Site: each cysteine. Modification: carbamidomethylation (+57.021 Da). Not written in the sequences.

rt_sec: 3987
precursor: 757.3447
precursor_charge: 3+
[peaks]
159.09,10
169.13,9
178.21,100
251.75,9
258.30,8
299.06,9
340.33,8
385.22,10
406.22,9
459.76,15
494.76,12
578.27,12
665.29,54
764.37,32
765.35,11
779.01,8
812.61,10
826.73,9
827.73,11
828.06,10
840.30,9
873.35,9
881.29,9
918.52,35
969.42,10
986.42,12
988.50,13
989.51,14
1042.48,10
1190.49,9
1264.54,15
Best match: WAEYHADIYDK(+114.04)VSGDMQK - fairly confident, 90%
PTMs: a diglycine remnant of ubiquitin on K11
Monoisotopic mass: 2269.0110 Da
Bond coverage: 8 of 17
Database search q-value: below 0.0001
Protein match: 14 kDa phosphohistidine phosphatase (PHPT1, Q9NRX4)
Residues: 49-66
Organism: Homo sapiens
Measured neutral mass: 2269.012 Da
Residues the ladder does not order: A2-D7, Y9-D10, G14-D15, M16-K18
Annotated peaks:
159.09,immonium W
406.22,y3
494.76,y8-H2O²⁺
578.27,y5
665.29,y6
764.37,y7
873.35,b7
986.42,b8
988.50,y8-H2O
989.51,y8-H2O+i
1042.48,y17²⁺
1264.54,b10

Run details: The sample analysed here came from Homo sapiens. Recorded for this sample: strain: HEK293T; material: cells; extract: K-ε-GG ubiquitin remnant peptide enrichment. The proteins were cleaved with trypsin. The measurements used Orbitrap Fusion Lumos as the mass spectrometer and HCD for fragmentation.